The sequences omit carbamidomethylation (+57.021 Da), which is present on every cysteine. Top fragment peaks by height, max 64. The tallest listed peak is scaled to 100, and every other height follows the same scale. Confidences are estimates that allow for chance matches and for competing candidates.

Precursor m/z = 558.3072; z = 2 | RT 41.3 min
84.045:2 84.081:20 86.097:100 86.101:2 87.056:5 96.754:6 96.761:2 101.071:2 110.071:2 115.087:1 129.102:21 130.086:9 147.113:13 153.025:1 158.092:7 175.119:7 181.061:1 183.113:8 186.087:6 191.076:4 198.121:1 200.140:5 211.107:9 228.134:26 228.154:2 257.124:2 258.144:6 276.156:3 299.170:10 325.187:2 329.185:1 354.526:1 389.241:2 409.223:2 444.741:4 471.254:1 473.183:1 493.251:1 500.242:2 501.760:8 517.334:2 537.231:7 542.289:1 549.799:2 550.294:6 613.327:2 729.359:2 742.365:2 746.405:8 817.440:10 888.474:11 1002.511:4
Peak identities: {"84.045": "immonium E-H2O", "84.081": "immonium K-NH3", "86.097": "immonium L/I", "87.056": "immonium N", "129.102": "y1-H2O", "130.086": "y1-NH3", "147.113": "y1", "158.092": "NA-CO internal", "186.087": "NA internal", "200.140": "a2", "211.107": "b2-NH3", "228.134": "b2", "257.124": "NAA internal", "258.144": "y2-H2O", "276.156": "y2", "299.170": "b3", "389.241": "y3", "409.223": "y7^2+", "444.741": "y8^2+", "471.254": "NDKI internal", "493.251": "y9-NH3^2+", "501.760": "y9^2+", "517.334": "y4", "549.799": "precursor-NH3^2+", "746.405": "y6", "817.440": "y7", "888.474": "y8", "1002.511": "y9"}
ID: INAANDKIEK
P(correct): 0.99
Molecular formula: C47H82N14O17 | Calculated monoisotopic mass: 1114.5982 Da | Bond coverage: 8 of 9 | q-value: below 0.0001 | Measured neutral mass: 1114.600 Da | Stretches of unproven order: N5-D6

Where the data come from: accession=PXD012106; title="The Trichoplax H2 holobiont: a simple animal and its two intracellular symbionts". The sample comes from Trichoplax sp. H2. The sample: material: whole animals. Digestion: trypsin. MS instrument: Q Exactive | fragmentation: HCD.